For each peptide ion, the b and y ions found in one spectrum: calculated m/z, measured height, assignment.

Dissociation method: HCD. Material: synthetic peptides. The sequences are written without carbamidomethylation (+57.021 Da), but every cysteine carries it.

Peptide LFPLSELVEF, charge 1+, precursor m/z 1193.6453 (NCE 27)
```text
m/z 933.493 intensité 100 [y8]
m/z 687.371 intensité 94 [b6]
m/z 800.455 intensité 92 [b7]
m/z 899.524 intensité 66 [b8]
m/z 1028.566 intensité 58 [b9]
m/z 358.213 intensité 38 [b3]
m/z 261.160 intensité 17 [b2]
```

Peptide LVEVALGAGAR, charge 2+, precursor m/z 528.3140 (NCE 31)
```text
m/z 843.468 intensité 100 [y9]
m/z 615.357 intensité 71 [y7]
m/z 431.236 intensité 61 [y5]
m/z 213.160 intensité 56 [b2]
m/z 714.426 intensité 42 [y8]
m/z 544.320 intensité 41 [y6]
m/z 342.202 intensité 36 [b3]
m/z 374.215 intensité 8 [y4]
m/z 441.271 intensité 8 [b4]
m/z 303.178 intensité 7 [y3]
m/z 512.308 intensité 7 [b5]
m/z 942.537 intensité 7 [y10]
m/z 175.119 intensité 3 [y1]
m/z 272.664 intensité 2 [y6^2]
m/z 308.182 intensité 1 [y7^2]
```

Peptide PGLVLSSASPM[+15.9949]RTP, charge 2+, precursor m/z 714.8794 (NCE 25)
```text
m/z 657.348 intensité 100 [b13^2]
m/z 949.441 intensité 72 [y9]
m/z 367.234 intensité 66 [b4]
m/z 1062.525 intensité 53 [y10]
m/z 268.166 intensité 48 [b3]
m/z 480.318 intensité 46 [b5]
m/z 617.308 intensité 43 [y5]
m/z 704.340 intensité 38 [y6]
m/z 862.409 intensité 33 [y8]
m/z 775.377 intensité 25 [y7]
m/z 567.350 intensité 18 [b6]
m/z 812.451 intensité 17 [b9]
m/z 606.824 intensité 16 [b12^2]
m/z 155.081 intensité 13 [b2]
m/z 725.419 intensité 13 [b8]
m/z 1161.593 intensité 13 [y11]
m/z 654.382 intensité 8 [b7]
m/z 373.219 intensité 5 [y3]
m/z 116.071 intensité 4 [y1]
m/z 217.118 intensité 3 [y2]
m/z 1313.688 intensité 3 [b13]
m/z 1331.699 intensité 3 [y13]
m/z 520.255 intensité 2 [y4]
m/z 666.353 intensité 2 [y13^2]
m/z 1056.539 intensité 2 [b11]
m/z 1212.641 intensité 2 [b12]
m/z 1274.677 intensité 2 [y12]
```

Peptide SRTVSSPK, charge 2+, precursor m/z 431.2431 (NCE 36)
```text
m/z 618.321 intensité 100 [b6]
m/z 244.166 intensité 66 [y2]
m/z 147.113 intensité 24 [y1]
m/z 531.289 intensité 21 [b5]
m/z 444.257 intensité 14 [b4]
m/z 244.140 intensité 8 [b2]
m/z 345.188 intensité 7 [b3]
m/z 331.198 intensité 6 [y3]
m/z 418.230 intensité 4 [y4]
m/z 517.298 intensité 1 [y5]
m/z 715.373 intensité 1 [b7]
```

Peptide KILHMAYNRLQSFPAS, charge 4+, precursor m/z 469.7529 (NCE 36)
```text
m/z 106.050 intensité 100 [y1]
m/z 728.398 intensité 91 [b12^2]
m/z 485.934 intensité 59 [b12^3]
m/z 486.260 intensité 48 [b8^2]
m/z 801.932 intensité 30 [b13^2]
m/z 456.924 intensité 29 [b11^3]
m/z 684.882 intensité 29 [b11^2]
m/z 492.329 intensité 21 [b4]
m/z 347.707 intensité 11 [b6^2]
m/z 564.311 intensité 7 [b9^2]
m/z 620.853 intensité 7 [b10^2]
m/z 274.140 intensité 6 [y3]
m/z 623.370 intensité 6 [b5]
m/z 246.668 intensité 5 [b4^2]
m/z 312.189 intensité 5 [b5^2]
m/z 355.270 intensité 5 [b3]
m/z 177.087 intensité 4 [y2]
m/z 414.238 intensité 4 [b10^3]
m/z 242.186 intensité 3 [b2]
m/z 429.239 intensité 3 [b7^2]
m/z 376.543 intensité 2 [b9^3]
m/z 583.303 intensité 2 [y15^3]
m/z 591.799 intensité 2 [y10^2]
m/z 694.407 intensité 2 [b6]
m/z 534.957 intensité 1 [b13^3]
```

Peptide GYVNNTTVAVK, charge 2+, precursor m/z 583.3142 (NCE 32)
```text
m/z 846.468 intensité 100 [y8]
m/z 221.092 intensité 86 [b2]
m/z 732.425 intensité 38 [y7]
m/z 945.536 intensité 36 [y9]
m/z 317.218 intensité 27 [y3]
m/z 147.113 intensité 24 [y1]
m/z 618.382 intensité 23 [y6]
m/z 517.334 intensité 15 [y5]
m/z 320.160 intensité 14 [b3]
m/z 416.287 intensité 12 [y4]
m/z 246.181 intensité 11 [y2]
m/z 473.272 intensité 5 [y9^2]
m/z 423.738 intensité 2 [y8^2]
m/z 434.203 intensité 2 [b4]
m/z 548.246 intensité 2 [b5]
m/z 920.447 intensité 2 [b9]
```

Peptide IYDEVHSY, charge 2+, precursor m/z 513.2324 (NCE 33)
```text
m/z 406.172 intensité 100 [y3]
m/z 749.310 intensité 77 [y6]
m/z 912.373 intensité 59 [y7]
m/z 505.241 intensité 18 [y4]
m/z 182.081 intensité 14 [y1]
m/z 634.283 intensité 14 [y5]
m/z 277.155 intensité 13 [b2]
m/z 269.113 intensité 9 [y2]
m/z 392.182 intensité 4 [b3]
m/z 521.224 intensité 1 [b4]
```

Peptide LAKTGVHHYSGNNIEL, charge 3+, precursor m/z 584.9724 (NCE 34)
```text
m/z 690.344 intensité 100 [b13^2]
m/z 633.323 intensité 36 [b12^2]
m/z 132.102 intensité 21 [y1]
m/z 746.886 intensité 9 [b14^2]
m/z 261.145 intensité 6 [y2]
m/z 707.420 intensité 6 [b7]
m/z 576.301 intensité 5 [b11^2]
m/z 185.128 intensité 4 [b2]
m/z 414.271 intensité 4 [b4]
m/z 504.275 intensité 4 [b9^2]
m/z 844.479 intensité 4 [b8]
m/z 313.223 intensité 3 [b3]
m/z 547.791 intensité 3 [b10^2]
m/z 570.361 intensité 3 [b6]
m/z 811.408 intensité 3 [b15^2]
m/z 1007.542 intensité 3 [b9]
m/z 422.743 intensité 2 [b8^2]
m/z 1379.682 intensité 1 [b13]
```